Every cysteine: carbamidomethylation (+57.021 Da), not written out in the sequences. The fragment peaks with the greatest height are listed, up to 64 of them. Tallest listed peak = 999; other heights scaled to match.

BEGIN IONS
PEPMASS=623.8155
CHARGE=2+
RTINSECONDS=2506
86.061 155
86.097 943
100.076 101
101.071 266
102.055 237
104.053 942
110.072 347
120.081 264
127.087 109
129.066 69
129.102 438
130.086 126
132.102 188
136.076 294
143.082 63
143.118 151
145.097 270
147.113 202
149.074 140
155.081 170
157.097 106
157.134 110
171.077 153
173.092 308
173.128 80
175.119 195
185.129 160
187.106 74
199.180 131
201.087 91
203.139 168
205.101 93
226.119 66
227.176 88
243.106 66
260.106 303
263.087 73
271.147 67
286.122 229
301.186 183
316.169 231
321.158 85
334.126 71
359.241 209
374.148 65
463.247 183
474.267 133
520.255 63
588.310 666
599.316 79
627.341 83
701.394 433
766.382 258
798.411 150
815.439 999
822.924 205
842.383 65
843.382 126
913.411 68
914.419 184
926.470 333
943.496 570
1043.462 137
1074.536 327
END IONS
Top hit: ATMQNLNDRLA [99%]
PTMs: none
Calculated monoisotopic mass: 1245.6136 Da
Bonds covered: 8 of 10
Termini: one end was not made by the enzyme
Order taken from the database: A1-T2, L10-A11
Peak labels: 86.097 -> imm(L/I), 101.071 -> imm(Q), 104.053 -> imm(M), 145.097 -> a2, 155.081 -> b2-18, 173.092 -> b2, 185.129 -> y2-18, 203.139 -> y2, 260.106 -> MQ internal, 286.122 -> b3-18, 359.241 -> y3, 374.148 -> MQN internal, 463.247 -> y8-18(2+), 474.267 -> y4, 588.310 -> y5, 701.394 -> y6, 798.411 -> y7-17, 815.439 -> y7, 926.470 -> y8-17, 943.496 -> y8, 1074.536 -> y9

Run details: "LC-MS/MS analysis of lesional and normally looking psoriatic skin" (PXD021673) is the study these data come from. organism=Homo sapiens. The sample: material: healthy skin; clinical group: healthy volunteer. The peptides come from proteins digested with trypsin. Spectra from Q Exactive, fragmentation method HCD.